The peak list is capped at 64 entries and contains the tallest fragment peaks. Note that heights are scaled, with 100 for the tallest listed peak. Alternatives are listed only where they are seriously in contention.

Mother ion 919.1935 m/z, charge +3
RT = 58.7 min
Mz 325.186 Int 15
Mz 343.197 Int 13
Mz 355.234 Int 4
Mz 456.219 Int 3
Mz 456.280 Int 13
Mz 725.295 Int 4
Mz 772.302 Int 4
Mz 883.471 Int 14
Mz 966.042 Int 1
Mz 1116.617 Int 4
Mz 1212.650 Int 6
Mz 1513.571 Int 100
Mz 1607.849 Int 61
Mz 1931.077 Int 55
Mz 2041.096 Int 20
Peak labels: 883.471 = y7 | 1212.650 = y10 +SNK | 1607.849 = y14 | 1931.077 = y17 +PII | 966.042 = y17++ | 343.197 = b3 +ITQ | 456.280 = b4 +L | 325.186 = b3-H2O | 355.234 = QLL internal
Likeliest peptide: ITQLLQQPIIPAQVSNKPLNQQQR (probable, 90%)
Monoisotopic mass: 2754.5504 Da | Precursor error: +3.0 ppm | Taxon: Paramecium tetraurelia | Neutral mass: 2754.559 Da | Order taken from the database: I1-Q3, L5-Q7, P8-I10, P11-V14, S15-K17, P18-R24

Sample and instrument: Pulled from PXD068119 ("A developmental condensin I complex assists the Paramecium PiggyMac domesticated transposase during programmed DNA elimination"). This one is from Paramecium tetraurelia. For digestion, trypsin was used. Recorded on timsTOF Pro 2.